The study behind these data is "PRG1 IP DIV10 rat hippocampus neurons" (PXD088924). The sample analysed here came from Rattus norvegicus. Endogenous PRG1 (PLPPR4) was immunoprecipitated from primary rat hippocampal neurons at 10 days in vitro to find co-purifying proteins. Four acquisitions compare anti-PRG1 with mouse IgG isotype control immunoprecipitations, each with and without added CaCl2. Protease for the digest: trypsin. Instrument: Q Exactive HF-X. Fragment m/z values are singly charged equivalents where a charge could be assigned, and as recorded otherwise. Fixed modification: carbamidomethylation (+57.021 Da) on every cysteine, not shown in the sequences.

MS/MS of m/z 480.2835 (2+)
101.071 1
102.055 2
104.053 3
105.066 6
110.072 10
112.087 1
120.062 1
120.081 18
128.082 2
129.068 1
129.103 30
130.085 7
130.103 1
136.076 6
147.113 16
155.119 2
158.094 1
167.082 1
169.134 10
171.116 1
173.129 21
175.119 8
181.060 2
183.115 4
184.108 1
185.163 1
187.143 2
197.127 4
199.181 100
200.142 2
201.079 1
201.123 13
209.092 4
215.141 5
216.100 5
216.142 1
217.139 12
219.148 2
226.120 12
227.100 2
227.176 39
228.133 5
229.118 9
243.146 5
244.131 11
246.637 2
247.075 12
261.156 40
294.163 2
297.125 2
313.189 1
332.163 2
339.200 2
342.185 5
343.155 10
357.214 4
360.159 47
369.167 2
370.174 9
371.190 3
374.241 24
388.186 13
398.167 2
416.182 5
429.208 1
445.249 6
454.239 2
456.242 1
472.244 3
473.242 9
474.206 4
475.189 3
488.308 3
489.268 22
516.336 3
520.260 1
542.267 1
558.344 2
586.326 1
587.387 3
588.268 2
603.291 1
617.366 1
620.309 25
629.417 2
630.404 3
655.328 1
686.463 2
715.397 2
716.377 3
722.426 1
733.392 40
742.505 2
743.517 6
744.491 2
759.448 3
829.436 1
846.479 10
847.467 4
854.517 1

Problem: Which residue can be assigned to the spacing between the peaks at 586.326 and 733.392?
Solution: gap=147.066; residue=phenylalanine (F); residue mass=147.068

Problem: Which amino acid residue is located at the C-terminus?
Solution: K, lysine.

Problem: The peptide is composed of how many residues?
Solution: Length: 8 residues.

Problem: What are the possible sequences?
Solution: LIFPEVNK
Confidence: almost certain, 99%
Also possible: nothing close

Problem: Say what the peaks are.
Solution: a2 (199.181); y6 (733.392); y2 (261.156); b2 (227.176); y1-H2O (129.103); b3 (374.241); y4 (489.268); Imm-F (120.081); y1 (147.113); int(EV-CO) (201.123); y2-NH3 (244.131); y7 (846.479); int(FPEV) (473.242); int(EV) (229.118); y1-NH3 (130.085); y2-H2O (243.146); y4-NH3 (472.244); Imm-E (102.055); y5 (586.326); y7-NH3 (829.436)

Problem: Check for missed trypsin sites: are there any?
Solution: No missed cleavages.

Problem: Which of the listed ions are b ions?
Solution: b2 and b3.

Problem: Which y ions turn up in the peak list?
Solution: y1, y2, y4, y5, y6 and y7.